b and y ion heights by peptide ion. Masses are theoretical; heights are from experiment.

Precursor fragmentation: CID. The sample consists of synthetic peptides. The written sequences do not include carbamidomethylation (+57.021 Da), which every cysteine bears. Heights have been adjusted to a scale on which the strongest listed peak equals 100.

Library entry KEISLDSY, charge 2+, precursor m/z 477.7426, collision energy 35
182.081	74 y1,
258.145	5 b2,
269.113	48 y2,
371.229	71 b3,
384.140	50 y3,
387.206	29 b7++,
458.261	26 b4,
497.224	7 y4,
571.345	88 b5,
584.256	43 y5,
686.372	62 b6,
697.340	10 y6,
773.404	100 b7

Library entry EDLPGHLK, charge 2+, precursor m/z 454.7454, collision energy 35
147.113	4 y1,
245.077	19 b2,
260.197	8 y2,
276.169	28 y5++,
332.711	21 y6++,
358.161	11 b3,
390.224	4 y7++,
397.256	2 y3,
551.330	100 y5,
649.294	3 b6,
664.414	16 y6,
762.378	5 b7

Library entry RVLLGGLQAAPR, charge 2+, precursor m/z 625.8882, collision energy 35
256.177	6 b2,
272.172	19 y2,
298.698	3 b6++,
328.198	2 y6++,
343.209	8 y3,
355.240	12 b7++,
356.709	2 y7++,
369.261	5 b3,
385.219	2 y8++,
414.246	8 y4,
419.269	5 b8++,
441.761	2 y9++,
454.787	15 b9++,
482.345	13 b4,
490.306	4 b10++,
498.303	27 y10++,
538.832	6 b11++,
539.366	9 b5,
542.305	4 y5,
547.838	6 y11++,
596.388	34 b6,
655.389	4 y6,
709.472	14 b7,
712.410	12 y7,
769.432	50 y8,
837.531	21 b8,
882.516	42 y9,
908.568	29 b9,
979.605	100 b10,
995.600	45 y10,
1076.657	13 b11,
1094.668	76 y11

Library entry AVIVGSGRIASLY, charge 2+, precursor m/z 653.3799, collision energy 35
284.197	12 b3,
295.165	12 y2,
382.197	19 y3,
383.265	16 b4,
427.266	2 b9++,
440.287	5 b5,
453.234	6 y4,
462.251	11 y9++,
462.785	8 b10++,
506.301	24 b11++,
511.785	7 y10++,
527.319	10 b6,
562.843	27 b12++,
566.318	13 y5,
568.327	23 y11++,
584.340	2 b7,
617.861	2 y12++,
722.420	5 y6,
740.441	11 b8,
779.441	13 y7,
853.525	17 b9,
866.473	14 y8,
923.495	47 y9,
924.562	100 b10,
1011.595	33 b11,
1022.563	16 y10,
1124.679	12 b12,
1135.647	4 y11

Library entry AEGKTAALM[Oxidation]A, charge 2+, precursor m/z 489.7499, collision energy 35
201.087	14 b2,
237.090	17 y2,
258.108	1 b3,
315.166	2 b7++,
350.174	11 y3,
371.708	3 b8++,
386.203	5 b4,
421.212	8 y4,
445.226	100 b9++,
454.231	5 y9++,
558.288	10 b6,
593.296	5 y6,
629.325	12 b7,
721.391	2 y7,
742.409	33 b8,
778.413	41 y8

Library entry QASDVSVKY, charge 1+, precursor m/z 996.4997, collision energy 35
310.176	16 y2,
402.162	2 b4,
409.245	7 y3,
496.277	46 y4,
501.230	16 b5,
588.262	21 b6,
595.345	72 y5,
687.331	49 b7,
710.372	5 y6,
797.404	100 y7,
815.426	68 b8,
868.441	4 y8